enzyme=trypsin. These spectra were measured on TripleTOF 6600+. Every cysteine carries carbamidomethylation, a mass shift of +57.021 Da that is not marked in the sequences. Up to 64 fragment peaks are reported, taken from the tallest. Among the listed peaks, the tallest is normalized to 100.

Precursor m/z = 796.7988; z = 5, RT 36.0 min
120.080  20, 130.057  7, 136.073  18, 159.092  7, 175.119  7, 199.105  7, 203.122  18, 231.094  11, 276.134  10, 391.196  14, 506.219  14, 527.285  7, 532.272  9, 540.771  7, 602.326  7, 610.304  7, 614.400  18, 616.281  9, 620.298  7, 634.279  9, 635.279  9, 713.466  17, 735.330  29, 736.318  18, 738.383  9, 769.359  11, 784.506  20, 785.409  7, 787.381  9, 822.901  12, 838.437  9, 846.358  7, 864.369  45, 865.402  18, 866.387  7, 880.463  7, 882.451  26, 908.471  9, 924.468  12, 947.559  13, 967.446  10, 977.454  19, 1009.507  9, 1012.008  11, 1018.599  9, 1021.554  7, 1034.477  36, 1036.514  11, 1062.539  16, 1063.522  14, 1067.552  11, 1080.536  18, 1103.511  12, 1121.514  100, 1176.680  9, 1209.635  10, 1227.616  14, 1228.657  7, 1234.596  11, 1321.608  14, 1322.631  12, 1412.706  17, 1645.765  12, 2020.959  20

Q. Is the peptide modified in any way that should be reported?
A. No.

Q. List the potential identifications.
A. MVLEHLNATAFQGYSLALPTLGTTESISGLETQDSER (0.99)

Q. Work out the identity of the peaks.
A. 175.119 (y1); 391.196 (y3); 506.219 (y4); 634.279 (y5); 735.330 (y6); 864.369 (y7); 977.454 (y8); 1034.477 (y9); 1121.514 (y10); 1234.596 (y11); 1321.608 (y12); 2020.959 (y19); 610.304 (b5); 908.471 (b8); 1009.507 (b9); 1080.536 (b10); 540.771 (b10^2); 1227.616 (b11); 1412.706 (b13); 616.281 (y5-H2O); 846.358 (y7-H2O); 1103.511 (y10-H2O); 1062.539 (b10-H2O); 1063.522 (b10-NH3); 532.272 (b10-NH3^2); 1645.765 (b15-NH3); 822.901 (b15-H2O^2); 203.122 (a2); 276.134 (int(FQ)); 120.080 (imm F); 136.073 (imm Y)

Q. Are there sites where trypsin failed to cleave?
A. No.

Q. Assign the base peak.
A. The ion y10 accounts for m/z 1121.514: the last 10 residues (SGLETQDSER), charge 1+.